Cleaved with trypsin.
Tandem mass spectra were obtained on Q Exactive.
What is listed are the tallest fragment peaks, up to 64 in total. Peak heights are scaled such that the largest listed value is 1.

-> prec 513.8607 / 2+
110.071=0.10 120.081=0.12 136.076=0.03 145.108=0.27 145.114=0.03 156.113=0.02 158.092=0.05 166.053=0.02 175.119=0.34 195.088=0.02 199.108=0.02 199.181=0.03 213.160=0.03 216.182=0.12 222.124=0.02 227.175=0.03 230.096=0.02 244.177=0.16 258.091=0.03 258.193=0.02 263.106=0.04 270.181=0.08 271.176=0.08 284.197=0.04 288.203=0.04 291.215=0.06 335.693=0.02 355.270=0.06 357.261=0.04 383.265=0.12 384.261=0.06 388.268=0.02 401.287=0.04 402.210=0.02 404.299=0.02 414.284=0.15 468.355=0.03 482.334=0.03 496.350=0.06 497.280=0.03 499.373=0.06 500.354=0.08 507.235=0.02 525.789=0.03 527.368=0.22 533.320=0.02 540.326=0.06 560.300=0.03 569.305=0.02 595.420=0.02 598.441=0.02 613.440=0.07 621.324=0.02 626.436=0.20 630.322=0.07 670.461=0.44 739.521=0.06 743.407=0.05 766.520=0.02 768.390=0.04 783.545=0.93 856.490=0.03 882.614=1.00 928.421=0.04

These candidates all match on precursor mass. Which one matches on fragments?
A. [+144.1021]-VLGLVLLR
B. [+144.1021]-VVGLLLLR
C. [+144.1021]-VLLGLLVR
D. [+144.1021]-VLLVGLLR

A = [+144.1021]-VLGLVLLR. The counts of b and y ions that match are 13 for A, 7 for B, 7 for C and 9 for D.

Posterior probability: 0.99
Fragment annotation: [(145.108, "tag ion"), (158.092, "y1-NH3"), (175.119, "y1"), (199.181, "internal LL-CO"), (213.160, "internal LV"), (216.182, "a1"), (227.175, "internal LL"), (244.177, "b1"), (270.181, "internal GLV"), (271.176, "y2-NH3"), (284.197, "internal LGL"), (288.203, "y2"), (357.261, "b2"), (383.265, "internal LGLV"), (384.261, "y3-NH3"), (401.287, "y3"), (414.284, "b3"), (499.373, "a4"), (500.354, "y4"), (527.368, "b4"), (598.441, "a5"), (613.440, "y5"), (626.436, "b5"), (670.461, "y6"), (739.521, "b6"), (766.520, "y7-NH3"), (783.545, "y7")]